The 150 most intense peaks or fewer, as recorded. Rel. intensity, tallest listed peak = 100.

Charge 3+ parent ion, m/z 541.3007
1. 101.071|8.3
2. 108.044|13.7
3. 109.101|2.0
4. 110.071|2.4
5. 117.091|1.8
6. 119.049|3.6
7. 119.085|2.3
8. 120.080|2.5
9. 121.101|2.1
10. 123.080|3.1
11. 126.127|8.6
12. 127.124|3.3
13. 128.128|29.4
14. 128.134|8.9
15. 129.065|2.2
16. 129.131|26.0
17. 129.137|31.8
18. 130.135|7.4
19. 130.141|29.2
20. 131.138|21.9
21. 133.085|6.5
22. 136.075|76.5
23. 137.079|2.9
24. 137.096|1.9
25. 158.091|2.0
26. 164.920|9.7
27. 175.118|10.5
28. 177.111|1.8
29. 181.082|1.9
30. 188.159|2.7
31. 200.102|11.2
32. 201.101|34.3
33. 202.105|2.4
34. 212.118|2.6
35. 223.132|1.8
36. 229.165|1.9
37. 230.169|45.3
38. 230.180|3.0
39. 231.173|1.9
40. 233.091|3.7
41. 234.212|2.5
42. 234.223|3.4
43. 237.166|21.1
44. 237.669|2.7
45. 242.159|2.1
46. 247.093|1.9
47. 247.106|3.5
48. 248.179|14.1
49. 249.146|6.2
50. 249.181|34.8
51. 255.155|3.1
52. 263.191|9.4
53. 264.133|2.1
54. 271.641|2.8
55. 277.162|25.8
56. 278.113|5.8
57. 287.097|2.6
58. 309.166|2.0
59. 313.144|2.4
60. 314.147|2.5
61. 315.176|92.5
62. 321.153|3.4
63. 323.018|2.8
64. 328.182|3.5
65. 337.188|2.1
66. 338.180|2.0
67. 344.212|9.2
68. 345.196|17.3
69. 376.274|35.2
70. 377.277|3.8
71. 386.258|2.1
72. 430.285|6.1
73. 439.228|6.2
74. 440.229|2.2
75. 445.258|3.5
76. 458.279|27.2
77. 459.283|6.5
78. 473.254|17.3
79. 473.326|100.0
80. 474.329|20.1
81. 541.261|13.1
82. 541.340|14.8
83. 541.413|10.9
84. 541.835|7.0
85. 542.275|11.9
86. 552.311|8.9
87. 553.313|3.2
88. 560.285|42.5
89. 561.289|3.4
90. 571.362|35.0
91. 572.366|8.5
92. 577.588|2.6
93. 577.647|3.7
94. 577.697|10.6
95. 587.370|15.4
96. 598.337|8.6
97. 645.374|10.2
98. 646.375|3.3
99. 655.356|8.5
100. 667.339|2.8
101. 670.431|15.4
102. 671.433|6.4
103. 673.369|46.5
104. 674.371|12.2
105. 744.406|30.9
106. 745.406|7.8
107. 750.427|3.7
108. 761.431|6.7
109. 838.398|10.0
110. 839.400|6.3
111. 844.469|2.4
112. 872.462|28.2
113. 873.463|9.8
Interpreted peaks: 376.274 is y1, 473.326 is y2, 237.166 is y2++, 587.370 is y3, 750.427 is y4, 344.212 is b1, 473.254 is b2, 560.285 is b3, 673.369 is b4, 744.406 is b5, 872.462 is b6, 655.356 is b4-H2O, 445.258 is a2, 645.374 is a4, 844.469 is a6, 200.102 is int AQ, 278.113 is int YN, 101.071 is immonium Q, 136.075 is immonium Y, 230.169 is whole tag, 126.127 is reporter, 127.124 is reporter, 128.128 is reporter, 128.134 is reporter, 129.131 is reporter, 129.137 is reporter, 130.135 is reporter, 130.141 is reporter, 131.138 is reporter, 137.079 is immonium Y iso1, 231.173 is whole tag iso1, 237.669 is y2++ iso1, 377.277 is y1 iso1, 474.329 is y2 iso1, 561.289 is b3 iso1, 646.375 is a4 iso1, 674.371 is b4 iso1, 745.406 is b5 iso1, 873.463 is b6 iso1
Best candidate: [TMT6plex]-NESLAQYNPK[TMT6plex] (very high, 99%)
Theoretical neutral mass: 1620.8877 Da
Bonds covered: 9 of 9
Protein match: Phosphatidylinositol 3-kinase regulatory subunit alpha (Pik3r1, P26450)
Protein positions: 410-419
Taxon: Mus musculus
Neutral mass: 1620.880 Da
Stretches of unproven order: none

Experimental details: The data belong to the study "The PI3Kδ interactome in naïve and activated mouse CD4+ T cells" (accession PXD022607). Sample source (organism): Mus musculus. The sample: material: CD4+ T cell blasts; extract: streptavidin affinity purification; mixed: p110δ-AviTag vs control pull-down, unstimulated vs TCR-stimulated. Proteolysis was carried out with trypsin. These are HCD spectra acquired on Q Exactive Plus.